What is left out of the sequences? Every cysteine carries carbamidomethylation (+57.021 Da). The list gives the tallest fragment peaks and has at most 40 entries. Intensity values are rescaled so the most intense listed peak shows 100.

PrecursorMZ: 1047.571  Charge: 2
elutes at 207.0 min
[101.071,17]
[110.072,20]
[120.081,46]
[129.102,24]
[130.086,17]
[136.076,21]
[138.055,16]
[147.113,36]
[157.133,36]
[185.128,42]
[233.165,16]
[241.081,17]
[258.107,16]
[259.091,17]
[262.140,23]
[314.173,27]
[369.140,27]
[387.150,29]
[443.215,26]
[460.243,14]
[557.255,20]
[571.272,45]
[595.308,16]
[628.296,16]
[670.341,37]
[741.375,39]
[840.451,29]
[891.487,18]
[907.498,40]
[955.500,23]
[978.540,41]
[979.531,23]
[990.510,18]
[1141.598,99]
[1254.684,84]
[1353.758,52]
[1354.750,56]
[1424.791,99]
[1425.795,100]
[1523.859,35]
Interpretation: AIEEQVAVIYAGVRGYLDK
Posterior probability: 99%
Modified residues: none
Organism: Homo sapiens
Observed mass: 2093.127 Da
Peak identities: y1 (147.113); y2 (262.140); y5 (595.308); y8 (907.498); y9 (978.540); y10 (1141.598); y11 (1254.684); y12 (1353.758); y13 (1424.791); y14 (1523.859); y17++ (955.500); b2 (185.128); b3 (314.173); b4 (443.215); b5 (571.272); b6 (670.341); b7 (741.375); b8 (840.451); y1-H2O (129.102); y1-NH3 (130.086); a2 (157.133); internal-EE-H2O (241.081); internal-EQ (258.107); internal-EE (259.091); internal-EEQ-H2O (369.140); internal-EEQ (387.150); immonium Q (101.071); immonium Y (136.076); y12 isotope (1354.750); y13 isotope (1425.795)

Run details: Species of origin: Homo sapiens. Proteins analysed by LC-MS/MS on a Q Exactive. Sample conditions: method: Q Exactive, LC-MS/MS. The experiment used HCD for fragmentation.